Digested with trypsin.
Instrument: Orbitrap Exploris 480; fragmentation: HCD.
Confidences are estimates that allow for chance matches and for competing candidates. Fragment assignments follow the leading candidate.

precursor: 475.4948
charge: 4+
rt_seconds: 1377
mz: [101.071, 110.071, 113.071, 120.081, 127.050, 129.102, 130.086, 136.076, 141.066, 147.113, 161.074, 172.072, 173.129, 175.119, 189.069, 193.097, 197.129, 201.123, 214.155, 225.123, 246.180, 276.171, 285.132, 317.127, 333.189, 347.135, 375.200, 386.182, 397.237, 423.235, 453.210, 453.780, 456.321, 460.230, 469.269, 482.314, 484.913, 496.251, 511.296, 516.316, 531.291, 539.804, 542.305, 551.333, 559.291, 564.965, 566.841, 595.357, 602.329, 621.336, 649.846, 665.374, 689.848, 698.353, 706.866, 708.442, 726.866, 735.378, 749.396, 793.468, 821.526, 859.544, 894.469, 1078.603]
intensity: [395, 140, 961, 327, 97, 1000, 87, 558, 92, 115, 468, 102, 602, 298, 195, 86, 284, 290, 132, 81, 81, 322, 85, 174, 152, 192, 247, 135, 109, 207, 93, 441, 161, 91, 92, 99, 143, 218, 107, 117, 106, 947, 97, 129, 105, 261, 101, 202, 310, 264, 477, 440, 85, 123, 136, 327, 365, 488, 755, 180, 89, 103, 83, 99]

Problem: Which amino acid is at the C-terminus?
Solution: That is arginine (R).

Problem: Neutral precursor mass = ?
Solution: With 1.00728 as the proton mass, (m/z − 1.00728) × 4 = 1897.950 Da.

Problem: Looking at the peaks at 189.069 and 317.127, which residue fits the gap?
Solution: The residue matching the gap of 128.058 is glutamine (Q), residue mass 128.059.

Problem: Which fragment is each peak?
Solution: 175.119 -> y1 +R, 423.235 -> y3 +TF, 551.333 -> y4 +K, 276.171 -> y4 2+, 665.374 -> y5 +N, 333.189 -> y5 2+, 793.468 -> y6 +K, 397.237 -> y6 2+, 453.780 -> y7 2+ +L, 511.296 -> y8 2+ +D, 1078.603 -> y9 +G, 539.804 -> y9 2+, 621.336 -> y10 2+ +Y, 649.846 -> y11 2+ +G, 706.866 -> y12 2+ +N, 735.378 -> y13 2+ +G, 189.069 -> b2 +GM, 317.127 -> b3 +Q, 531.291 -> y9-NH3 2+, 698.353 -> y12-NH3 2+, 726.866 -> y13-NH3 2+, 161.074 -> a2, 172.072 -> int GN, 101.071 -> immonium Q, 120.081 -> immonium F, 136.076 -> immonium Y

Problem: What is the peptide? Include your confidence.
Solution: GMQLGNGYGDLKNKTFR, 0.99

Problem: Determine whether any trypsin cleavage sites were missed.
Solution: 2, after K12 and K14.

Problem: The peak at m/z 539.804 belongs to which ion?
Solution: That peak, m/z 539.804, is y9 2+: the last 9 residues (GDLKNKTFR), charge 2+.